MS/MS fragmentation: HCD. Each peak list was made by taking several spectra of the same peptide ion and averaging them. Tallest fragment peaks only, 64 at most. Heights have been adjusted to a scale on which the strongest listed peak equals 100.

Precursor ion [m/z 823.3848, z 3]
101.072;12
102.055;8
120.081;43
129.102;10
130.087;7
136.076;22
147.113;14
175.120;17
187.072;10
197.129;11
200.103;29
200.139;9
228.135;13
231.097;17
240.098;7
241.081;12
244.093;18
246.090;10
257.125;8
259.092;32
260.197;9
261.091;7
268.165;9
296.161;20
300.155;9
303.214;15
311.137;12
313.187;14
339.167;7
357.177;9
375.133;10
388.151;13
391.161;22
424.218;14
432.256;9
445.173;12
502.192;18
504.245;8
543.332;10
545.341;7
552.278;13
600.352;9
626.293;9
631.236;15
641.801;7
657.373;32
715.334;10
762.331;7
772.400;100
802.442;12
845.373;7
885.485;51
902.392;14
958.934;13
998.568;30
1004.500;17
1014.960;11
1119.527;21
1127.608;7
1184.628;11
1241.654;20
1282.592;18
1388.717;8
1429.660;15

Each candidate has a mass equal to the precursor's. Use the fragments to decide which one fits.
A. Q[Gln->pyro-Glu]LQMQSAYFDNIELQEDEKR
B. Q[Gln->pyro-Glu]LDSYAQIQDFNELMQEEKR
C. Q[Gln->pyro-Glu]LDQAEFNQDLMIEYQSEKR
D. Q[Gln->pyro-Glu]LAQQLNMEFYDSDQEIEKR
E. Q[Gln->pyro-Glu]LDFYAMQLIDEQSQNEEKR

D, peptide Q[Gln->pyro-Glu]LAQQLNMEFYDSDQEIEKR. Matched b and y ions: 4 for A, 4 for B, 3 for C, 17 for D and 3 for E.

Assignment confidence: 99%
Ion assignments:
imm Q 101.072
imm E 102.055
imm F 120.081
imm Y 136.076
y1 175.120
a2 197.129
a3 268.165
b3 296.161
y2 303.214
int(LAQ) 313.187
int(NME) 375.133
b4 424.218
y3 432.256
y4 545.341
b5 552.278
y10^2 641.801
y11^2 715.334
y6 802.442
y13^2 845.373
y14^2 902.392
y15^2 958.934
y8 1004.500
y9 1119.527
y10 1282.592
y11 1429.660